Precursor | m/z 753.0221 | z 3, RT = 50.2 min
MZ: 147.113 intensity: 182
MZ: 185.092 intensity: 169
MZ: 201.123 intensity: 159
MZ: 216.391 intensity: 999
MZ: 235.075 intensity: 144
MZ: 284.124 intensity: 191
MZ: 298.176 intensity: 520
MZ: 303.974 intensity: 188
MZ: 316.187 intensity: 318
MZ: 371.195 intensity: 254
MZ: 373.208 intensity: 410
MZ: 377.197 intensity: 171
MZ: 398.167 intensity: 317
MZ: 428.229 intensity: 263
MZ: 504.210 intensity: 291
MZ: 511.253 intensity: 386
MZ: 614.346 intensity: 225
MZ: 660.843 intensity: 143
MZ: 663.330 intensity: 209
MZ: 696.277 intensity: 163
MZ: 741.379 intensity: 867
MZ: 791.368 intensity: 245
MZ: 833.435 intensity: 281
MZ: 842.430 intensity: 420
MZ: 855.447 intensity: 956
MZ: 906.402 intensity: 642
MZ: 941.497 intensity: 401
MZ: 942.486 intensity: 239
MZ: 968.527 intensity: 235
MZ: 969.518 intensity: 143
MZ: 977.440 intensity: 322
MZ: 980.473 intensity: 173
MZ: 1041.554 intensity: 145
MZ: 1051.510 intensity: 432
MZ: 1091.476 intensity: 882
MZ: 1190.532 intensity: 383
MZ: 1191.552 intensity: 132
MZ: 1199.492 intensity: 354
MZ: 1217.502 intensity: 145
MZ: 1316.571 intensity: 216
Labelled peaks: 147.113 y1, 284.124 internal PGE, 298.176 internal VTP, 371.195 y7^2, 373.208 y3, 504.210 b5, 741.379 y7, 842.430 y8, 941.497 y9, 1199.492 b12-18, 1217.502 b12, 1316.571 b13
Candidates:
1) YGPGEPSPDSETVVTPEAAPEK, probability 0.90
Formula: C98H149N23O38 | Mass error: +0.5 ppm | Matched intensity: 32% | Bonds covered: 7 of 21 | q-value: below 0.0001 | Observed mass: 2256.044 Da

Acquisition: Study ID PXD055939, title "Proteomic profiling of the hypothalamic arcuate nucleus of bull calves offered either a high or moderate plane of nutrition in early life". The sample was sourced from Bos taurus. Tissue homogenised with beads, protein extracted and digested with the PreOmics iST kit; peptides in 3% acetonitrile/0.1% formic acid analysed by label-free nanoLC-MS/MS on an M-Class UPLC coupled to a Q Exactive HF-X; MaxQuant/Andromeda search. Protease used: trypsin. The fragmentation method was HCD.